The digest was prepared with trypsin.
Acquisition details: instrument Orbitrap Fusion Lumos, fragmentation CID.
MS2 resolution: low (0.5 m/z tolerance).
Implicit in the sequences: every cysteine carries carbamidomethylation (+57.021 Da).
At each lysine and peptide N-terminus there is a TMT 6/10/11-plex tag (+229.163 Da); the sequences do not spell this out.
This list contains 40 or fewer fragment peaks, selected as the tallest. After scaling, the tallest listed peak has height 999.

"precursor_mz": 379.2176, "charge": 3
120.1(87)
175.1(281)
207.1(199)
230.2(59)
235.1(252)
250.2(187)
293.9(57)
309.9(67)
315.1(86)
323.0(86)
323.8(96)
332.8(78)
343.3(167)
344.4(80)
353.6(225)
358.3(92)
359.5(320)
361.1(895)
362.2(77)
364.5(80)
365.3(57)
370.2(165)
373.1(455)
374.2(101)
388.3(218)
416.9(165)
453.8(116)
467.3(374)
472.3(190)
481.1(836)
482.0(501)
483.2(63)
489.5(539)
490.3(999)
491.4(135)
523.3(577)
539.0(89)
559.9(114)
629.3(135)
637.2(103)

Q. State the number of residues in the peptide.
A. 7 residues long.

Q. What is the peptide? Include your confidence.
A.
- LRFEGER	firm

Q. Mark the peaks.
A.
- y1, 175.1
- y3, 361.1
- y4, 490.3
- y5, 637.2
- b1, 343.3
- b2^2+, 250.2
- b3^2+, 323.8
- b5^2+, 416.9
- b6^2+, 481.1
- b3-NH3, 629.3
- b4^2+ or y6-H2O^2+, 388.3
- b6-H2O^2+ or y4-H2O, 472.3
- Imm-F, 120.1
- y3 iso1, 362.2
- y4 iso1, 491.4

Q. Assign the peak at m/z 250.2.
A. m/z 250.2 = b2^2+; the first 2 residues (LR), charge 2+.

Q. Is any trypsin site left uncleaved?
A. 1 found, after R2.

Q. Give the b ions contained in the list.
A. b1, b2, b3, b5 and b6.